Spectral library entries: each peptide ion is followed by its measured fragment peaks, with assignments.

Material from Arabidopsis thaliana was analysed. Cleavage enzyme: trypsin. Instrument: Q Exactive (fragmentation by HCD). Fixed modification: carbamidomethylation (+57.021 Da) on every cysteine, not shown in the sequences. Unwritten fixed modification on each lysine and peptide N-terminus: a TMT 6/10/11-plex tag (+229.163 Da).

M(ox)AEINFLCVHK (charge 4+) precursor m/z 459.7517
110.07	25	imm(H)
120.08	100	imm(F)
133.04	11	imm(C(cam))
136.08	18	?
143.11	10	?
175.12	11	?
178.63	10	?
183.11	10	?
186.09	8	?
197.13	10	?
226.71	53	?
230.17	65	tag ion
232.11	11	?
233.16	8	?
234.12	17	internal NF-28
248.18	33	?
257.17	28	y2^2+
262.12	12	internal NF
301.21	8	?
306.70	8	y3^2+
343.25	7	?
356.25	10	?
376.27	93	y1
377.21	22	b1
384.24	11	b2-64
386.72	16	y4^2+
420.25	14	a2
443.26	14	y5^2+
448.24	28	b2
464.27	10	?
485.29	17	?
513.35	47	y2
515.30	8	?
516.80	8	y6^2+
577.29	38	b3
586.34	10	?
589.39	7	?
612.40	20	y3
657.38	11	?
772.43	17	y4
Posterior probability: 99%